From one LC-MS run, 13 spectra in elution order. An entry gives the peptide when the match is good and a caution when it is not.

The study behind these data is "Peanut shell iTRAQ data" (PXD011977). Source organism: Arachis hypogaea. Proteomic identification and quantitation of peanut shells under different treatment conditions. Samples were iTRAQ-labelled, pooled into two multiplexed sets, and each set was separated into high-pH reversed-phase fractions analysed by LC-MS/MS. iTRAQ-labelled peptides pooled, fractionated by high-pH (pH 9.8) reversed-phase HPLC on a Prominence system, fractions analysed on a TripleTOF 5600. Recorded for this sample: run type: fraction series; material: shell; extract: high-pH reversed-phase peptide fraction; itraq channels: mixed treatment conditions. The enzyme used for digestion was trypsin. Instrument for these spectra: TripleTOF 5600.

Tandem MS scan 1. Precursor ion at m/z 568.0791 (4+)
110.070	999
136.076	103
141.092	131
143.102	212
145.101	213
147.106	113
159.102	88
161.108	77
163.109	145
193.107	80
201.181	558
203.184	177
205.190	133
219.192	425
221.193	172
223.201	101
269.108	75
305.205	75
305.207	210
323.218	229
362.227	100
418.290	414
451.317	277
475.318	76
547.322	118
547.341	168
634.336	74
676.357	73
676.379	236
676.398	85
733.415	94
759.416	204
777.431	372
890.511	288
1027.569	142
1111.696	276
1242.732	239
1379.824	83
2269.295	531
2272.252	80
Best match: [+304.2054]-IEETLHMGGNK[+304.2054]K[+304.2054] [near certain, 99%]
Calculated monoisotopic mass: 2268.3028 Da
Cleavages seen: 8 of 11
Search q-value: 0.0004
Protein match: Uncharacterized protein (Ahy_A06g029141, A0A445CSM1)
Precursor neutral mass: 2268.287 Da
Ions assigned:
110.070	999	H immonium
136.076	103	unknown
141.092	131	unknown
143.102	212	unknown
145.101	213	unknown
147.106	113	unknown
159.102	88	unknown
161.108	77	unknown
163.109	145	unknown
193.107	80	unknown
201.181	558	unknown
203.184	177	unknown
205.190	133	unknown
219.192	425	unknown
221.193	172	unknown
223.201	101	unknown
269.108	75	int. HM
305.205	75	unknown
305.207	210	unknown
323.218	229	unknown
362.227	100	unknown
418.290	414	b1
451.317	277	y1
475.318	76	unknown
547.322	118	unknown
547.341	168	b2
634.336	74	unknown
676.357	73	unknown
676.379	236	b3
676.398	85	unknown
733.415	94	unknown
759.416	204	b4-H2O
777.431	372	b4
890.511	288	b5
1027.569	142	b6
1111.696	276	y5
1242.732	239	y6
1379.824	83	y7
2269.295	531	precursor
2272.252	80	unknown

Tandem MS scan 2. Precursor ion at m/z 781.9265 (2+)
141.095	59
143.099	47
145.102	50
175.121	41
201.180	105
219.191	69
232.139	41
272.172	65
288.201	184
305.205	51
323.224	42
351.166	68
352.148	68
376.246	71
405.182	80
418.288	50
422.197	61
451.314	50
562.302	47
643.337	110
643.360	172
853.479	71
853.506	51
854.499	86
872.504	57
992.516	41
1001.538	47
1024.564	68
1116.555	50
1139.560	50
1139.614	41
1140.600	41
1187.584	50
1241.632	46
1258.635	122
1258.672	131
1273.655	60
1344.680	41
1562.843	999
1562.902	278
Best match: [+304.2054]-AADEMIGVSIPR [very likely, 90%]
Calculated monoisotopic mass: 1561.8441 Da
Cleavages seen: 7 of 11
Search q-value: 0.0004
Precursor neutral mass: 1561.838 Da
Ions assigned:
141.095	59	unknown
143.099	47	unknown
145.102	50	unknown
175.121	41	y1
201.180	105	unknown
219.191	69	unknown
232.139	41	unknown
272.172	65	y2
288.201	184	unknown
305.205	51	unknown
323.224	42	unknown
351.166	68	unknown
352.148	68	unknown
376.246	71	b1
405.182	80	unknown
418.288	50	unknown
422.197	61	unknown
451.314	50	unknown
562.302	47	unknown
643.337	110	unknown
643.360	172	unknown
853.479	71	unknown
853.506	51	unknown
854.499	86	y8-H2O
872.504	57	y8
992.516	41	b7
1001.538	47	y9
1024.564	68	unknown
1116.555	50	y10
1139.560	50	unknown
1139.614	41	unknown
1140.600	41	unknown
1187.584	50	unknown
1241.632	46	unknown
1258.635	122	unknown
1258.672	131	unknown
1273.655	60	b10-H2O
1344.680	41	unknown
1562.843	999	unknown
1562.902	278	unknown

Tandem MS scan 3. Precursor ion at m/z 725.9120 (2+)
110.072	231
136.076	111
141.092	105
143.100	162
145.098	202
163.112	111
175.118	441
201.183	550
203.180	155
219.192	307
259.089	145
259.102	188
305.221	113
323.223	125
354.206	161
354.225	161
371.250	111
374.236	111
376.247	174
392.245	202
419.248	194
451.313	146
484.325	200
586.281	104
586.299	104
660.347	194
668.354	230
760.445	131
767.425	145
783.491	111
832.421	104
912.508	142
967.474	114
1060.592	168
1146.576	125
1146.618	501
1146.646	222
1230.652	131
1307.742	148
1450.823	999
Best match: [+304.2054]-SFEVAELPVR [near certain, 99%]
Calculated monoisotopic mass: 1449.8134 Da
Cleavages seen: 6 of 9
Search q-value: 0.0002
Precursor neutral mass: 1449.809 Da
Ions assigned:
110.072	231	unknown
136.076	111	unknown
141.092	105	unknown
143.100	162	unknown
145.098	202	unknown
163.112	111	unknown
175.118	441	y1
201.183	550	unknown
203.180	155	unknown
219.192	307	unknown
259.089	145	unknown
259.102	188	unknown
305.221	113	unknown
323.223	125	unknown
354.206	161	unknown
354.225	161	unknown
371.250	111	unknown
374.236	111	unknown
376.247	174	unknown
392.245	202	b1
419.248	194	unknown
451.313	146	unknown
484.325	200	y4
586.281	104	unknown
586.299	104	unknown
660.347	194	unknown
668.354	230	b3
760.445	131	unknown
767.425	145	b4
783.491	111	unknown
832.421	104	unknown
912.508	142	y8
967.474	114	unknown
1060.592	168	unknown
1146.576	125	unknown
1146.618	501	unknown
1146.646	222	unknown
1230.652	131	unknown
1307.742	148	unknown
1450.823	999	precursor

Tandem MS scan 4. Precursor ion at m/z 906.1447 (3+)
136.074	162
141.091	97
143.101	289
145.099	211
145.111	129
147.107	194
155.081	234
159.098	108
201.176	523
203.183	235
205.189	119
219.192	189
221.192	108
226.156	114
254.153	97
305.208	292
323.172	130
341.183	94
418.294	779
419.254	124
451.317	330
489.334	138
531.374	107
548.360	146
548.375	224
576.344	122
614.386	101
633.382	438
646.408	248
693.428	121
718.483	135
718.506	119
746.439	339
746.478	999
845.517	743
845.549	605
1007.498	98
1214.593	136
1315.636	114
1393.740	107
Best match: [+304.2054]-IASGLVPGVSSETYQDDNQK[+304.2054] [very likely, 90%]
Calculated monoisotopic mass: 2715.4177 Da
Cleavages seen: 9 of 19
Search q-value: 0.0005
Precursor neutral mass: 2715.412 Da
Ions assigned:
136.074	162	Y immonium
141.091	97	unknown
143.101	289	unknown
145.099	211	unknown
145.111	129	unknown
147.107	194	unknown
155.081	234	int. PG
159.098	108	unknown
201.176	523	unknown
203.183	235	unknown
205.189	119	unknown
219.192	189	unknown
221.192	108	unknown
226.156	114	unknown
254.153	97	unknown
305.208	292	unknown
323.172	130	unknown
341.183	94	int. PGVS
418.294	779	b1
419.254	124	unknown
451.317	330	y1
489.334	138	b2
531.374	107	unknown
548.360	146	unknown
548.375	224	a3
576.344	122	unknown
614.386	101	unknown
633.382	438	b4
646.408	248	unknown
693.428	121	y3
718.483	135	unknown
718.506	119	unknown
746.439	339	unknown
746.478	999	b5
845.517	743	unknown
845.549	605	b6
1007.498	98	unknown
1214.593	136	y7
1315.636	114	y8
1393.740	107	unknown

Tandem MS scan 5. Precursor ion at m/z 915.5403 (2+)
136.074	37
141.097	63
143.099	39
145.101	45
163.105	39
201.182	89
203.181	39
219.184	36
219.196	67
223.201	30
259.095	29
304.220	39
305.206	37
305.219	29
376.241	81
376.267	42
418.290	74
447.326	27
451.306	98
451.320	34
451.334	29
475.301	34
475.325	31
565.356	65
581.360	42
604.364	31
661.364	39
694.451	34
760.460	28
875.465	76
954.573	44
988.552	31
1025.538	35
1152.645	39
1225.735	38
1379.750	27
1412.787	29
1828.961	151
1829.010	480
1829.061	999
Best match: [+304.2054]-IYLSEDQILK[+304.2054] [likely, 75%]
Precursor neutral mass: 1829.066 Da
Ions assigned:
136.074	37	Y immonium
141.097	63	unknown
143.099	39	unknown
145.101	45	unknown
163.105	39	unknown
201.182	89	unknown
203.181	39	unknown
219.184	36	unknown
219.196	67	unknown
223.201	30	unknown
259.095	29	unknown
304.220	39	unknown
305.206	37	unknown
305.219	29	unknown
376.241	81	unknown
376.267	42	unknown
418.290	74	b1
447.326	27	unknown
451.306	98	unknown
451.320	34	y1
451.334	29	unknown
475.301	34	unknown
475.325	31	unknown
565.356	65	unknown
581.360	42	b2
604.364	31	unknown
661.364	39	unknown
694.451	34	b3
760.460	28	unknown
875.465	76	unknown
954.573	44	unknown
988.552	31	unknown
1025.538	35	b6
1152.645	39	unknown
1225.735	38	unknown
1379.750	27	b9
1412.787	29	y9
1828.961	151	unknown
1829.010	480	unknown
1829.061	999	unknown

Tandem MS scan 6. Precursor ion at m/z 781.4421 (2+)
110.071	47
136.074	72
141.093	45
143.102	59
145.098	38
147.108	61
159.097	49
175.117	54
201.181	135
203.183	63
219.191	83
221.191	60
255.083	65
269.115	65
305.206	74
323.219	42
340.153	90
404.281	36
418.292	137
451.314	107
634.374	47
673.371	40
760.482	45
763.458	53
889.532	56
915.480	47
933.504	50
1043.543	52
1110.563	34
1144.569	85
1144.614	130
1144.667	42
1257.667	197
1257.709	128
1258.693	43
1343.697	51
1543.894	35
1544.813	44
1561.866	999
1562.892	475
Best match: [+304.2054]-LTQLEQELQR [very likely, 90%]
Calculated monoisotopic mass: 1560.8778 Da
Cleavages seen: 6 of 9
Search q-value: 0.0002
Precursor neutral mass: 1560.870 Da
Ions assigned:
110.071	47	unknown
136.074	72	unknown
141.093	45	unknown
143.102	59	unknown
145.098	38	unknown
147.108	61	unknown
159.097	49	unknown
175.117	54	y1
201.181	135	unknown
203.183	63	unknown
219.191	83	unknown
221.191	60	unknown
255.083	65	unknown
269.115	65	unknown
305.206	74	unknown
323.219	42	unknown
340.153	90	unknown
404.281	36	unknown
418.292	137	b1
451.314	107	unknown
634.374	47	unknown
673.371	40	y5
760.482	45	b4
763.458	53	unknown
889.532	56	b5
915.480	47	y7
933.504	50	unknown
1043.543	52	y8
1110.563	34	unknown
1144.569	85	unknown
1144.614	130	y9
1144.667	42	unknown
1257.667	197	unknown
1257.709	128	unknown
1258.693	43	unknown
1343.697	51	unknown
1543.894	35	unknown
1544.813	44	unknown
1561.866	999	unknown
1562.892	475	unknown

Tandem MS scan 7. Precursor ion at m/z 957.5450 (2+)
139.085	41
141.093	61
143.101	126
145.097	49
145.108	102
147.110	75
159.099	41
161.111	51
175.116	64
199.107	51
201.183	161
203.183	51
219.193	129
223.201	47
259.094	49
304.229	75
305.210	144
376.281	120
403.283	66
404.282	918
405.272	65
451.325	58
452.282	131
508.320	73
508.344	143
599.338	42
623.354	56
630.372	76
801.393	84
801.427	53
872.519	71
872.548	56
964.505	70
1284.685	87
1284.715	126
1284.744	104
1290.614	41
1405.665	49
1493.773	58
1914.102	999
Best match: [+304.2054]-VPEPTVDETIQILR [very likely, 90%]
Calculated monoisotopic mass: 1913.0776 Da
Cleavages seen: 4 of 13
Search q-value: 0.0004
Precursor neutral mass: 1913.075 Da
Ions assigned:
139.085	41	unknown
141.093	61	unknown
143.101	126	unknown
145.097	49	unknown
145.108	102	unknown
147.110	75	unknown
159.099	41	unknown
161.111	51	unknown
175.116	64	y1
199.107	51	unknown
201.183	161	unknown
203.183	51	unknown
219.193	129	unknown
223.201	47	unknown
259.094	49	unknown
304.229	75	unknown
305.210	144	whole tag
376.281	120	a1
403.283	66	unknown
404.282	918	b1
405.272	65	unknown
451.325	58	unknown
452.282	131	unknown
508.320	73	unknown
508.344	143	unknown
599.338	42	unknown
623.354	56	unknown
630.372	76	b3
801.393	84	unknown
801.427	53	unknown
872.519	71	y7
872.548	56	unknown
964.505	70	unknown
1284.685	87	unknown
1284.715	126	y11
1284.744	104	unknown
1290.614	41	unknown
1405.665	49	unknown
1493.773	58	y13-NH3
1914.102	999	unknown

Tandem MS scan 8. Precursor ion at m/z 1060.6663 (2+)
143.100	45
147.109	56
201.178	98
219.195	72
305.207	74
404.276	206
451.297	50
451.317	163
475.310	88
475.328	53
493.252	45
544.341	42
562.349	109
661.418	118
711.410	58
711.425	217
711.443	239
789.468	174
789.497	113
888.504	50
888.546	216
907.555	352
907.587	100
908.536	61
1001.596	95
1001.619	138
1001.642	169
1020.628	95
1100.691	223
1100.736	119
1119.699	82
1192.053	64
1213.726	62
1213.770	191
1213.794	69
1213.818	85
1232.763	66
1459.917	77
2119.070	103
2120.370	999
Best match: [+304.2054]-VASVQVIVIPVPYK[+304.2054] [near certain, 99%]
Calculated monoisotopic mass: 2119.3230 Da
Cleavages seen: 11 of 13
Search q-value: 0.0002
Precursor neutral mass: 2119.318 Da
Ions assigned:
143.100	45	unknown
147.109	56	unknown
201.178	98	unknown
219.195	72	unknown
305.207	74	unknown
404.276	206	b1
451.297	50	unknown
451.317	163	y1
475.310	88	b2
475.328	53	unknown
493.252	45	unknown
544.341	42	b3-H2O
562.349	109	b3
661.418	118	b4
711.410	58	unknown
711.425	217	unknown
711.443	239	y3
789.468	174	b5
789.497	113	unknown
888.504	50	unknown
888.546	216	b6
907.555	352	y5
907.587	100	unknown
908.536	61	unknown
1001.596	95	unknown
1001.619	138	b7
1001.642	169	unknown
1020.628	95	y6
1100.691	223	b8
1100.736	119	unknown
1119.699	82	y7
1192.053	64	unknown
1213.726	62	unknown
1213.770	191	unknown
1213.794	69	b9
1213.818	85	unknown
1232.763	66	unknown
1459.917	77	y10
2119.070	103	unknown
2120.370	999	unknown

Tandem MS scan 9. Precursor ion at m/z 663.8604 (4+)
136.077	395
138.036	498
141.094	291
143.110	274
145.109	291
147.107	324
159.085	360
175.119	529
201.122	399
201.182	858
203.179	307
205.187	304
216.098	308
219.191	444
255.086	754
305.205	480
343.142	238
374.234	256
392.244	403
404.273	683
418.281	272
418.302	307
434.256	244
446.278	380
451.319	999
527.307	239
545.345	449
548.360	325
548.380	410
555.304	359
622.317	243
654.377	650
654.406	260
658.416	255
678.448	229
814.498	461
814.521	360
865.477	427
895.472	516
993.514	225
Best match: [+304.2054]-SYVPNMISGASQADIGVLVISAR [very likely, 90%]
Calculated monoisotopic mass: 2651.4259 Da
Cleavages seen: 9 of 22
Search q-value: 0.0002
Precursor neutral mass: 2651.412 Da
Ions assigned:
136.077	395	Y immonium
138.036	498	unknown
141.094	291	unknown
143.110	274	unknown
145.109	291	unknown
147.107	324	unknown
159.085	360	unknown
175.119	529	y1
201.122	399	unknown
201.182	858	unknown
203.179	307	unknown
205.187	304	unknown
216.098	308	int. SGA
219.191	444	unknown
255.086	754	unknown
305.205	480	unknown
343.142	238	int. PNM
374.234	256	unknown
392.244	403	b1
404.273	683	unknown
418.281	272	unknown
418.302	307	unknown
434.256	244	unknown
446.278	380	y4
451.319	999	unknown
527.307	239	a2
545.345	449	y5
548.360	325	unknown
548.380	410	unknown
555.304	359	b2
622.317	243	unknown
654.377	650	b3
654.406	260	unknown
658.416	255	y6
678.448	229	unknown
814.498	461	unknown
814.521	360	y8
865.477	427	b5
895.472	516	unknown
993.514	225	unknown

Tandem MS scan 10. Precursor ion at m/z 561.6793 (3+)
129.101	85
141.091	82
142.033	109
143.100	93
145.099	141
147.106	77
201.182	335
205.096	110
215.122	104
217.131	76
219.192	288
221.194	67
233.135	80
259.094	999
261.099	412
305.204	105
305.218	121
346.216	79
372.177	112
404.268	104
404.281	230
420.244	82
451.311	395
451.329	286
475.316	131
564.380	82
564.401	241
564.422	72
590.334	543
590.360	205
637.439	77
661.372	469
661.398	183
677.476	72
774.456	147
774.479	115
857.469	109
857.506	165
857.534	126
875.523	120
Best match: [+304.2054]-VADALTMLLK[+304.2054] [near certain, 99%]
Calculated monoisotopic mass: 1682.0262 Da
Cleavages seen: 9 of 9
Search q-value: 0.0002
Protein match: Patellin-6 (Ahy_A02g006524, A0A445EAN9)
Precursor neutral mass: 1682.016 Da
Ions assigned:
129.101	85	unknown
141.091	82	unknown
142.033	109	unknown
143.100	93	unknown
145.099	141	unknown
147.106	77	unknown
201.182	335	unknown
205.096	110	unknown
215.122	104	unknown
217.131	76	unknown
219.192	288	unknown
221.194	67	unknown
233.135	80	unknown
259.094	999	unknown
261.099	412	unknown
305.204	105	unknown
305.218	121	unknown
346.216	79	unknown
372.177	112	unknown
404.268	104	unknown
404.281	230	b1
420.244	82	unknown
451.311	395	y1
451.329	286	unknown
475.316	131	b2
564.380	82	unknown
564.401	241	y2
564.422	72	unknown
590.334	543	b3
590.360	205	unknown
637.439	77	unknown
661.372	469	b4
661.398	183	unknown
677.476	72	y3
774.456	147	b5
774.479	115	unknown
857.469	109	unknown
857.506	165	b6-H2O
857.534	126	unknown
875.523	120	b6

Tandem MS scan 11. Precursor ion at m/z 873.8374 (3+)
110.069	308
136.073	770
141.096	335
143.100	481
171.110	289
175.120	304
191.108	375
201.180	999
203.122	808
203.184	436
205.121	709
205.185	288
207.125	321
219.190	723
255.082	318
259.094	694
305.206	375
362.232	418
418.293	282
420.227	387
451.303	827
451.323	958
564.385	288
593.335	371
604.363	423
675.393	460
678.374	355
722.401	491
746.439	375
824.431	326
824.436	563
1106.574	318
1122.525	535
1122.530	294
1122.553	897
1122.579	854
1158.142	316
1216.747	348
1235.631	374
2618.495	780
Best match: [+304.2054]-GLEAAMNDLALITGQRPIK[+304.2054] [very likely, 90%]
Calculated monoisotopic mass: 2618.5039 Da
Cleavages seen: 6 of 18
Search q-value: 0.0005
Precursor neutral mass: 2618.490 Da
Ions assigned:
110.069	308	unknown
136.073	770	unknown
141.096	335	unknown
143.100	481	unknown
171.110	289	unknown
175.120	304	unknown
191.108	375	unknown
201.180	999	unknown
203.122	808	unknown
203.184	436	unknown
205.121	709	unknown
205.185	288	unknown
207.125	321	unknown
219.190	723	unknown
255.082	318	unknown
259.094	694	unknown
305.206	375	unknown
362.232	418	b1
418.293	282	unknown
420.227	387	unknown
451.303	827	unknown
451.323	958	y1
564.385	288	unknown
593.335	371	unknown
604.363	423	b3
675.393	460	b4
678.374	355	unknown
722.401	491	unknown
746.439	375	b5
824.431	326	unknown
824.436	563	unknown
1106.574	318	unknown
1122.525	535	unknown
1122.530	294	unknown
1122.553	897	unknown
1122.579	854	unknown
1158.142	316	unknown
1216.747	348	y8
1235.631	374	unknown
2618.495	780	unknown

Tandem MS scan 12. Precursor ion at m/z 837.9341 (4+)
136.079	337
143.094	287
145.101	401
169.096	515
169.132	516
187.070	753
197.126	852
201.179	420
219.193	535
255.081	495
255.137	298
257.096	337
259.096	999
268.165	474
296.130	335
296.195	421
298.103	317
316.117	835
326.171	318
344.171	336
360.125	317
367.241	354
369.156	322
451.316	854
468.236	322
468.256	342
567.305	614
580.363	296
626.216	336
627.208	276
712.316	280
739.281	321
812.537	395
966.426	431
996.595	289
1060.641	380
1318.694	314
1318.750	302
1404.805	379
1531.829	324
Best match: [+42.0106]-SGEEAPVVAAEPVAPAIGEPM[+15.9949]DIM[+15.9949]TALQLVLR [toss-up, 60%]
Precursor neutral mass: 3347.707 Da
Ions assigned:
136.079	337	unknown
143.094	287	unknown
145.101	401	unknown
169.096	515	unknown
169.132	516	unknown
187.070	753	b2
197.126	852	unknown
201.179	420	unknown
219.193	535	unknown
255.081	495	unknown
255.137	298	unknown
257.096	337	unknown
259.096	999	unknown
268.165	474	unknown
296.130	335	unknown
296.195	421	unknown
298.103	317	b3-H2O
316.117	835	b3
326.171	318	unknown
344.171	336	unknown
360.125	317	unknown
367.241	354	unknown
369.156	322	unknown
451.316	854	unknown
468.236	322	unknown
468.256	342	unknown
567.305	614	unknown
580.363	296	unknown
626.216	336	unknown
627.208	276	unknown
712.316	280	b7
739.281	321	unknown
812.537	395	y7
966.426	431	unknown
996.595	289	unknown
1060.641	380	unknown
1318.694	314	unknown
1318.750	302	unknown
1404.805	379	unknown
1531.829	324	unknown

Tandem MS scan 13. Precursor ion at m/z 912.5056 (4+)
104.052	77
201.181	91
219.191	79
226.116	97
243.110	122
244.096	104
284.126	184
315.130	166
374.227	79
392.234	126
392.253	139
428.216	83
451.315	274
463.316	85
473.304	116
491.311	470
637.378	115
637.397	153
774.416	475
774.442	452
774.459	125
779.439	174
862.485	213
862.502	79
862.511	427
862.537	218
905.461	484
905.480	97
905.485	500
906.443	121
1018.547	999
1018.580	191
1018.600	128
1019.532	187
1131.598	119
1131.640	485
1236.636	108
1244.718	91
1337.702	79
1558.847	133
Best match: [+304.2054]-SVPADMLILAGNAIVNEAILTGESTPQWK[+304.2054] [very likely, 90%]
Calculated monoisotopic mass: 3645.9901 Da
Cleavages seen: 11 of 28
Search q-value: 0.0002
Precursor neutral mass: 3645.993 Da
Ions assigned:
104.052	77	M immonium
201.181	91	unknown
219.191	79	unknown
226.116	97	int. PQ
243.110	122	int. AGN
244.096	104	unknown
284.126	184	unknown
315.130	166	int. NEA
374.227	79	unknown
392.234	126	unknown
392.253	139	unknown
428.216	83	unknown
451.315	274	y1
463.316	85	a2
473.304	116	b2-H2O
491.311	470	b2
637.378	115	unknown
637.397	153	y2
774.416	475	unknown
774.442	452	b5
774.459	125	unknown
779.439	174	unknown
862.485	213	unknown
862.502	79	unknown
862.511	427	y4
862.537	218	unknown
905.461	484	b6
905.480	97	unknown
905.485	500	unknown
906.443	121	unknown
1018.547	999	b7
1018.580	191	unknown
1018.600	128	unknown
1019.532	187	unknown
1131.598	119	unknown
1131.640	485	b8
1236.636	108	y8
1244.718	91	b9
1337.702	79	y9
1558.847	133	unknown